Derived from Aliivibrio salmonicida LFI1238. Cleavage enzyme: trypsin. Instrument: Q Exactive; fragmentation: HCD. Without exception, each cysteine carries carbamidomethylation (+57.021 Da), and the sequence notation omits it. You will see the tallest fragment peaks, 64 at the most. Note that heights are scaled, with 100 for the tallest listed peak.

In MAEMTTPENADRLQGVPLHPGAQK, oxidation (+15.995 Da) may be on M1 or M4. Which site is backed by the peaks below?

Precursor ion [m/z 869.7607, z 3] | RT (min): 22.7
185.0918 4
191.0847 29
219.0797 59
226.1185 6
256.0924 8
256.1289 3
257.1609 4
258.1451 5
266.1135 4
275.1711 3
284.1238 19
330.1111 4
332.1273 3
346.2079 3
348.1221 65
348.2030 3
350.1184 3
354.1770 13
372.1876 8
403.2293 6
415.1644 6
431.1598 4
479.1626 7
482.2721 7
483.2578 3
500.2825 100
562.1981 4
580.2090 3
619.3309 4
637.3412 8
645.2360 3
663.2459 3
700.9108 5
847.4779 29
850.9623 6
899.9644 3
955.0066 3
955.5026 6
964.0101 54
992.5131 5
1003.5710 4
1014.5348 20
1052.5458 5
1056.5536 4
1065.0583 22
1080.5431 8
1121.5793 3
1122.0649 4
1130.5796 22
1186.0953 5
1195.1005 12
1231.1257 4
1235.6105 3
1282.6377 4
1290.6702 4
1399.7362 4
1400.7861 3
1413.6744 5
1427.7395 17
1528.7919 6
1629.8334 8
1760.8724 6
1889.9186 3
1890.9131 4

The site is M1, that is, M[Oxidation]AEMTTPENADRLQGVPLHPGAQK. What is seen for b2 at 219.0797, b3 at 348.1221 and y21++ at 1130.5796 fits M1 and does not fit M4.

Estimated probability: 99%
Assigned peaks:
191.08 → a2
219.08 → b2
226.12 → int PGA
257.16 → y2-H2O
258.15 → y2-NH3
275.17 → y2
284.12 → b3-CH4SO
330.11 → b3-H2O
332.13 → int AEM
346.21 → y3
348.12 → b3
348.20 → int PLH
354.18 → int PGAQ
403.23 → y4
415.16 → b4-CH4SO
479.16 → b4
483.26 → y5-NH3
500.28 → y5
562.20 → b5-H2O
580.21 → b5
637.34 → y6
663.25 → b6-H2O
700.91 → y13++
847.48 → y8
850.96 → y16++
955.01 → y18-H2O++
955.50 → y18-NH3++
964.01 → y18++
1003.57 → y10
1014.53 → y19++
1056.55 → y20-NH3++
1065.06 → y20++
1121.58 → y21-H2O++
1122.06 → y21-NH3++
1130.58 → y21++
1186.10 → y22-H2O++
1195.10 → y22++